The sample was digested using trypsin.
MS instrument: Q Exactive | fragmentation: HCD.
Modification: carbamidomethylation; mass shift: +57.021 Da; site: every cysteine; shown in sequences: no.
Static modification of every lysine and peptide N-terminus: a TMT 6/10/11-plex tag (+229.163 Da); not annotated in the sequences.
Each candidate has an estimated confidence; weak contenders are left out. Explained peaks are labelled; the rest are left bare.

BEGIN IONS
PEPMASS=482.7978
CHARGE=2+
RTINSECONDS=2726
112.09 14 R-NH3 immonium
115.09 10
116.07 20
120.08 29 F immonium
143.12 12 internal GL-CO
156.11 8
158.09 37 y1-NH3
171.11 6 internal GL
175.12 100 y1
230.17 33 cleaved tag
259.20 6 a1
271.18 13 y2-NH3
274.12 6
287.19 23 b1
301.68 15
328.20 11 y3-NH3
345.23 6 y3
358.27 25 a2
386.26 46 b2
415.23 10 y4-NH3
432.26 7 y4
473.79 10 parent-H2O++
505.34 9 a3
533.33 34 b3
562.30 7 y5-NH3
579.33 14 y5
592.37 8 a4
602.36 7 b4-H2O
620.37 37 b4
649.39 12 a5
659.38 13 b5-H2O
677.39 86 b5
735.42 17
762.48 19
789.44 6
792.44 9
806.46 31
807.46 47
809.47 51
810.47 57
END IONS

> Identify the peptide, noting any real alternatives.
1) GVFSGLR: 99%

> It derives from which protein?
Amine oxidase [copper-containing] 2 (Aoc2, Q812C9, Mus musculus), residues 337 to 343; it is shared, with other genes numbering 1.